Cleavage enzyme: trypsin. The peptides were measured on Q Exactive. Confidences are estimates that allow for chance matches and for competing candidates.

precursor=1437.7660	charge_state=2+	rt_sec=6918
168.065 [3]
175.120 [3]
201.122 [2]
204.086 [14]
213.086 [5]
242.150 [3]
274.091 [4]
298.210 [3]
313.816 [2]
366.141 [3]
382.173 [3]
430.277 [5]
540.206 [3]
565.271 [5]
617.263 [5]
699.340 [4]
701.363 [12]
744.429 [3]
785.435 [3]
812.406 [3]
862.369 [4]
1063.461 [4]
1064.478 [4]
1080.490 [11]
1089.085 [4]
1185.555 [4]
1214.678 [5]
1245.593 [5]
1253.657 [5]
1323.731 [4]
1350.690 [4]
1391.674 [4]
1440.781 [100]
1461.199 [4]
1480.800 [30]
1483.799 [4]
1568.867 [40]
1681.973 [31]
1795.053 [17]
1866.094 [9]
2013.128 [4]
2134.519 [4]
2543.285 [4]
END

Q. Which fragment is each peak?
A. 175.120 -> y1, 430.277 -> y4, 744.429 -> y7, 1214.678 -> y11, 1440.781 -> y13, 1568.867 -> y14, 1681.973 -> y15, 1795.053 -> y16, 1866.094 -> y17, 2013.128 -> y18, 1323.731 -> y23^2, 699.340 -> b6, 1080.490 -> b9, 1350.690 -> b24^2, 1063.461 -> b9-17, 201.122 -> a2, 242.150 -> int LQ, 298.210 -> int AII, 382.173 -> int YFA, 540.206 -> int NDYF

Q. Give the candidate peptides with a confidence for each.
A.
1) IDLQNDYFAIIKPETQQINTVALAR - high

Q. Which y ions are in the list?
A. y1, y4, y7, y11, y13, y14, y15, y16, y17, y18 and y23.